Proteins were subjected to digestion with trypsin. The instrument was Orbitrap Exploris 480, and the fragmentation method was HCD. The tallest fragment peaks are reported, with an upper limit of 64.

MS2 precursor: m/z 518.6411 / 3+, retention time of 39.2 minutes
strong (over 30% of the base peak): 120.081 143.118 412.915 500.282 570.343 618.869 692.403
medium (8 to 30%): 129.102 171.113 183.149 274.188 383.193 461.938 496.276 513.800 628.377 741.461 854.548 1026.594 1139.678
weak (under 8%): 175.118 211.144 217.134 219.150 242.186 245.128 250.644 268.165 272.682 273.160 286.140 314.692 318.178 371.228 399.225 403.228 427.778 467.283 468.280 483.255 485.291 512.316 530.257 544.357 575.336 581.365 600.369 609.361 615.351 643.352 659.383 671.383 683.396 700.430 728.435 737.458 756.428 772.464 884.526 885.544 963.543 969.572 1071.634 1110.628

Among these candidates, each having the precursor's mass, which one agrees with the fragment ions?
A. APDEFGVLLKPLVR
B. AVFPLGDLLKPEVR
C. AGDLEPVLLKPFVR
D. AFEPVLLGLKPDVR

B.

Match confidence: 99%
Peaks accounted for: 618.869: y11^2+, 120.081: immonium F, 143.118: a2, 412.915: y11^3+, 500.282: y4, 692.403: y12^2+, 570.343: y10^2+, 171.113: b2, 513.800: y9^2+, 1026.594: y9, 628.377: y5, 274.188: y2, 741.461: y6, 183.149: internal-PL-28, 383.193: internal-PLGD, 854.548: y7, 461.938: y12^3+, 1139.678: y10, 496.276: internal-PLGDL, 609.361: internal-PLGDLL, 245.128: internal-FP, 217.134: internal-FP-28, 969.572: y8, 211.144: internal-PL, 286.140: internal-LGD, 250.644: y4^2+, 175.118: y1, 399.225: internal-LGDL, 485.291: y8^2+, 268.165: internal-PLG, 468.280: internal-LKPE, 318.178: b3, 427.778: y7^2+, 683.396: y12-18^2+, 314.692: y5^2+, 242.186: internal-LK, 483.255: y4-17, 403.228: y3